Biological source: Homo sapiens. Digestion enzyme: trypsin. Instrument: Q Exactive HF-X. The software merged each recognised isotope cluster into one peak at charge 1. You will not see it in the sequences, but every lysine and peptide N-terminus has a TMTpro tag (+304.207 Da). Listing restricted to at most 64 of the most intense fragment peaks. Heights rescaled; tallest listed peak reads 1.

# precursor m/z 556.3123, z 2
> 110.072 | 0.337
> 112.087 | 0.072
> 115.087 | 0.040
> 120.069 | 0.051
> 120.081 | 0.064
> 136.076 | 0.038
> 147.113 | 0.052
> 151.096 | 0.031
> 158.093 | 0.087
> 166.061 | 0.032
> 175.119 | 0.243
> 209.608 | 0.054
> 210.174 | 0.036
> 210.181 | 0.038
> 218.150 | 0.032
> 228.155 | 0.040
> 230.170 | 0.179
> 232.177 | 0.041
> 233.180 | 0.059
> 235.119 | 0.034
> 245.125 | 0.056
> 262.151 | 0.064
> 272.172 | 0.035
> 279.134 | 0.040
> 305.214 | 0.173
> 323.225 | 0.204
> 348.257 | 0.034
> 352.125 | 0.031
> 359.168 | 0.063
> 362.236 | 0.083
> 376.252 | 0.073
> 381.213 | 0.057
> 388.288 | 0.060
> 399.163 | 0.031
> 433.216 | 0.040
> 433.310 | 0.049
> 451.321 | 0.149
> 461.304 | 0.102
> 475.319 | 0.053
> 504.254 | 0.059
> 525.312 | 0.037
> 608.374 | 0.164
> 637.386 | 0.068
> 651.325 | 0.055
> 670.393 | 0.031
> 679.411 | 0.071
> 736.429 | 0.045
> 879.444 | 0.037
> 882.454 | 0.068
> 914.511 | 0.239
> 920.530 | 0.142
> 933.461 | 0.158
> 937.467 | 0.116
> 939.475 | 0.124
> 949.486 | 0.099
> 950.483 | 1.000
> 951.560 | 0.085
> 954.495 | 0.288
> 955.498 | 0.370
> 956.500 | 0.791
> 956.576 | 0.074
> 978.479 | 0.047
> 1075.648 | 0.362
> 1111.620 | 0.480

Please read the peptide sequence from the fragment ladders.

The neutral mass of the precursor (m/z 556.3123, 2+) is 1110.610 Da.

From a start of water plus a proton (19.018), the y ions read from the C-terminal end:
y1 175.119: +156.101 = R
y2 262.151: +87.032 = S
y4 433.216: +171.065 = tentatively G + N, order unknown
y5 504.254: +71.038 = A
y6 651.325: +147.071 = F
From the last y ion up to MH+: 460.29 = tentatively R, or G + V, after taking off the terminal +304.21, order unknown

Stepping through the b ions from the N-terminus, beginning from a proton (1.007):
b1 362.236: +361.229 = G with the terminal +304.21
b2 461.304: +99.068 = V
b3 608.374: +147.070 = F
b4 679.411: +71.037 = A
b5 736.429: +57.018 = G
Gap between the last b ion and the whole peptide (MH+, less water): 357.18 = a gap (residues unknown)

Across the two ladders, b 736.429 to the complement of y 262.151: 114.04 = N

The sequence assigned to this spectrum is GVFAGNSR, and its computed mass is 1110.611 Da.

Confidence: high
Fragment ions: 175.119 (y1) | 262.151 (y2) | 433.216 (y4) | 504.254 (y5) | 651.325 (y6) | 362.236 (b1) | 461.304 (b2) | 608.374 (b3) | 679.411 (b4) | 736.429 (b5) | 158.093 (y1-NH3) | 245.125 (y2-NH3) | 359.168 (y3-NH3) | 433.310 (a2) | 1111.620 (prec) | 112.087 (imm R-NH3) | 120.081 (imm F) | 305.214 (tag ion)